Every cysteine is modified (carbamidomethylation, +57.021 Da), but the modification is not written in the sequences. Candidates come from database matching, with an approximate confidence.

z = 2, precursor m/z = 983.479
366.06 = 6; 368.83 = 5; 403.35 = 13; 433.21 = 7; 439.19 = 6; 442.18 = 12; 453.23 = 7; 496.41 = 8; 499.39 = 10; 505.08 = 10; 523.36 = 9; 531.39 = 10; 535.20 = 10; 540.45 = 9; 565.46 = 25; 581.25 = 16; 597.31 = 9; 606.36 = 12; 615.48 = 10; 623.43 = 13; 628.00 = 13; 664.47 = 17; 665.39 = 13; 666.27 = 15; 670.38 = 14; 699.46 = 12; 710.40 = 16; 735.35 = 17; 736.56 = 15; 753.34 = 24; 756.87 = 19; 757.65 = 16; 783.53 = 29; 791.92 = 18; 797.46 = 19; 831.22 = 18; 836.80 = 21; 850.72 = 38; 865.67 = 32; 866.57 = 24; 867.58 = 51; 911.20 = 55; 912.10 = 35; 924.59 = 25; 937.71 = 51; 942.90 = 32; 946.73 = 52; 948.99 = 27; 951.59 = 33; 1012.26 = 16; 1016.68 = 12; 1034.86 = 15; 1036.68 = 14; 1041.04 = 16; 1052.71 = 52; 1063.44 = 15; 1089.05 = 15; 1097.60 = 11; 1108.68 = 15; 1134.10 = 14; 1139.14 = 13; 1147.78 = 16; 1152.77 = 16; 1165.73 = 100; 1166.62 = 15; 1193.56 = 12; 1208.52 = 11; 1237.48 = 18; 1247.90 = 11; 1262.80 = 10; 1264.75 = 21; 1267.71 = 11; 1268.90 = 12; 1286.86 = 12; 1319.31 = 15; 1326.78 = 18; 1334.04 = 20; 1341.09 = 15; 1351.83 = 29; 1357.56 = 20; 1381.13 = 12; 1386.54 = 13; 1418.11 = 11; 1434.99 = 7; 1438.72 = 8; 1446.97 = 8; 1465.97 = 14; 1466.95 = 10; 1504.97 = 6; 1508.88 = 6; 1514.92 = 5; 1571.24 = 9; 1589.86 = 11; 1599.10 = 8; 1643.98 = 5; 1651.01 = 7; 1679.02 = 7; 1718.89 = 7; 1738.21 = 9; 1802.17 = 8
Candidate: VDSAEISVLDSDLGSTETK
ID confidence: 99%
Formula: C81H136N20O36
Monoisotopic mass: 1964.9426 Da
Precursor neutral mass: 1964.943 Da
Residues the ladder does not order: V1-I6, D12-G14, S15-T16, T18-K19
Ions assigned:
* 565.46 = y5
* 615.48 = b6
* 783.53 = b8-H2O
* 850.72 = y8
* 867.58 = y17-H2O++
* 937.71 = y9
* 1052.71 = y10
* 1165.73 = y11
* 1166.62 = y11 M+1
* 1264.75 = y12
* 1326.78 = b13-H2O
* 1351.83 = y13
* 1446.97 = y14-H2O
* 1589.86 = b16
* 1718.89 = b17

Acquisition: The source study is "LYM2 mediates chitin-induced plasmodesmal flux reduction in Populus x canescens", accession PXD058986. Sample species: Populus tremula x Populus alba. Protease for the digest: trypsin. Mass spectrometer used: LTQ Orbitrap Velos. MS2 resolution: low (0.5 m/z tolerance).